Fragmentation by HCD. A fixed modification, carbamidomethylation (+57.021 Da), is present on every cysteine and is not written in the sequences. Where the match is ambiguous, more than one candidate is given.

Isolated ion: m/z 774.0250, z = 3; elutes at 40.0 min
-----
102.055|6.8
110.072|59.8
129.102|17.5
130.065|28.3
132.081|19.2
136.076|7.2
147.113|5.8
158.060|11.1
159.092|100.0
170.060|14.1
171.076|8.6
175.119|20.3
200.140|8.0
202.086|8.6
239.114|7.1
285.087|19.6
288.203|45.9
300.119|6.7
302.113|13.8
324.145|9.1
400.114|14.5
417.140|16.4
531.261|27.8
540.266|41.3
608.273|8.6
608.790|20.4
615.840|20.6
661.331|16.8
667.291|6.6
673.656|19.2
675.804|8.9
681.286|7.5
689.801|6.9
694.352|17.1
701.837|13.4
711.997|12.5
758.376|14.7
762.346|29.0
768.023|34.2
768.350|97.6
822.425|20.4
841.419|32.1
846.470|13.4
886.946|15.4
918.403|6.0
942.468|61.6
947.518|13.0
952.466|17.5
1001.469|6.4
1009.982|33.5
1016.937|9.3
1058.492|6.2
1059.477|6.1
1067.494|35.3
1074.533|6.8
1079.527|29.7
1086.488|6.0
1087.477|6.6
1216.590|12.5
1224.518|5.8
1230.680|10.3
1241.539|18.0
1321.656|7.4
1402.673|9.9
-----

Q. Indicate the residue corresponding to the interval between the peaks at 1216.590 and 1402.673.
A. The spacing of 186.083 matches tryptophan (W), whose residue mass is 186.079.

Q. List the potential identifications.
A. WDDMEKIWHHTFYNELR [99%]

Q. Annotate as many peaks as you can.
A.
159.092	W immonium
768.350	p-NH3+++
942.468	y7
110.072	H immonium
288.203	y2
540.266	y8++
1067.494	y16++
768.023	p-H2O+++
1009.982	y15++
841.419	y6
1079.527	y8
531.261	y8-H2O++
608.790	y9++
822.425	y12++
175.119	y1
673.656	y15+++
1241.539	b9
952.466	y14++
694.352	y5
417.140	b3
886.946	y13++
758.376	y11++
302.113	b2
701.837	y10++
1216.590	y9
711.997	y16+++
1402.673	y10
1016.937	b15++
324.145	WH internal
681.286	b10-NH3++
136.076	Y immonium
239.114	HT internal
689.801	b10++
102.055	E immonium
1001.469	y15-NH3++
1058.492	y16-H2O++
918.403	b7
1224.518	b9-NH3